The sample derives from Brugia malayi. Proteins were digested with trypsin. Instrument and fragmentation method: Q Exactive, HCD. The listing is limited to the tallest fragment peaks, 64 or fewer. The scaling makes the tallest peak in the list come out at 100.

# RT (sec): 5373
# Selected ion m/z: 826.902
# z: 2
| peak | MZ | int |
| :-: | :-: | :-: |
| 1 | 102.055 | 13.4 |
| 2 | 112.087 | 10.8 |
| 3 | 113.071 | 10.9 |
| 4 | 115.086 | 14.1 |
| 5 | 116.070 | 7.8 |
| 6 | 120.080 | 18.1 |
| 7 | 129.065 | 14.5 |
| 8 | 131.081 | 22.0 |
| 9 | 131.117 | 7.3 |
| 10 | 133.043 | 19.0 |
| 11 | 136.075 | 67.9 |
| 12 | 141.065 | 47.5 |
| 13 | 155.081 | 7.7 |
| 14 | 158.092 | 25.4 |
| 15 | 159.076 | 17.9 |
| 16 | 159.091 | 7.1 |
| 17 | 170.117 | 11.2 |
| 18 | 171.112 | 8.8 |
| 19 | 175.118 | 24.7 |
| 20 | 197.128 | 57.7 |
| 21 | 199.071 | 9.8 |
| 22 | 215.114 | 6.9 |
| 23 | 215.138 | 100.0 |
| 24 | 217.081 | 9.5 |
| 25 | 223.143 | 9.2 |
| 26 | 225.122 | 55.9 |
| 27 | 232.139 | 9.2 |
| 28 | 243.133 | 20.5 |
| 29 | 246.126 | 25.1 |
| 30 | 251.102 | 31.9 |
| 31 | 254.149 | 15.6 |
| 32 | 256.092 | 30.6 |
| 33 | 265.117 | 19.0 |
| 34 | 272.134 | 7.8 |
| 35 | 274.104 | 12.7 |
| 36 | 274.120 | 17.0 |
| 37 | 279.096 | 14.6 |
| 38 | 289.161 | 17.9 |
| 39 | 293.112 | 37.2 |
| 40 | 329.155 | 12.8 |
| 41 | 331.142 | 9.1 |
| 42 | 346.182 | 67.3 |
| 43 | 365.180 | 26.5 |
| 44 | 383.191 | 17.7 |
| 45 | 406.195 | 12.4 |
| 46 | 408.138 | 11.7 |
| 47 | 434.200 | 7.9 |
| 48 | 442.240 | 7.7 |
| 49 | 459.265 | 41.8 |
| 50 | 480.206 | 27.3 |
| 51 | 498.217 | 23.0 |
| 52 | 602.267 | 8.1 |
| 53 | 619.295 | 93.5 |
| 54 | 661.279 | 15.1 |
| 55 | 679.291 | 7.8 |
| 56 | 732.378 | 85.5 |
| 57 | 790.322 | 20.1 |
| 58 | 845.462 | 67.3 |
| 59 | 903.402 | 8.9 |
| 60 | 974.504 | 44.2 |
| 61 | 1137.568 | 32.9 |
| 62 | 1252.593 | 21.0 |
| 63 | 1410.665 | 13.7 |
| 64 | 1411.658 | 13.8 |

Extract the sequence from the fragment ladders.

Precursor (2+) at m/z 826.902: neutral mass 1651.789 Da.

y series from the C-terminal end, starting value H2O + H+ (19.018):
y1 175.118: +156.100 = R
y2 232.139: +57.021 = G
y3 289.161: +57.022 = G
y4 346.182: +57.021 = G
y5 459.265: +113.083 = L/I
y6 619.295: +160.030 = C(+57.02)
y7 732.378: +113.083 = L/I
y8 845.462: +113.084 = L/I
y9 974.504: +129.042 = E
y10 1137.568: +163.064 = Y
y11 1252.593: +115.025 = D
y13 1410.665: +158.072 = a mass that would fit A + S, or G + T
Step from the final y ion to the whole peptide (MH+): 242.13 = a mass that would fit E + L/I, or K + N

Stepping through the b ions from the N-terminus, beginning from a proton (1.007):
b2 243.133: +242.126 = a mass that would fit E + L/I, or K + N
b ion 679.291: +436.158 = a gap of unknown composition

Partial sequence: [242.126][158.072]DYELLC[+57.0215]LGGGR. Each L may be isoleucine.

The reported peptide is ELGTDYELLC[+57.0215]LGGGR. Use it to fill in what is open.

- EL: calculated 242.127, observed 242.126
- GT: calculated 158.069, observed 158.072
Whole peptide: calculated 1651.788 Da, measured 1651.789.

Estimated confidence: very strong
Ions assigned: 102.06 is a1, 112.09 is imm. R-NH3, 131.08 is int. GT-CO, 133.04 is imm. C(cam), 136.08 is imm. Y, 141.07 is int. GT-H2O, 158.09 is y1-NH3, 159.08 is int. GT, 171.11 is int. LG, 175.12 is y1, 199.07 is int. TD-H2O, 215.11 is y2-NH3, 215.14 is a2, 217.08 is int. TD, 225.12 is b2-H2O, 232.14 is y2, 243.13 is b2, 246.13 is int. LC[+57.0215]-CO, 251.10 is int. DY-CO, 256.09 is int. GTD-H2O, 265.12 is int. YE-CO, 272.13 is y3-NH3, 274.10 is int. GTD, 274.12 is int. LC[+57.0215], 279.10 is int. DY, 289.16 is y3, 293.11 is int. YE, 329.16 is y4-NH3, 331.14 is int. C[+57.0215]LG, 346.18 is y4, 383.19 is b4-H2O, 406.20 is int. YEL, 408.14 is int. DYE, 442.24 is y5-NH3, 459.27 is y5, 498.22 is b5-H2O, 602.27 is y6-NH3, 619.30 is y6, 661.28 is b6-H2O, 679.29 is b6, 732.38 is y7, 790.32 is b7-H2O, 845.46 is y8, 903.40 is b8-H2O, 974.50 is y9, 1137.57 is y10, 1252.59 is y11, 1410.67 is y13, 1411.66 is y13+i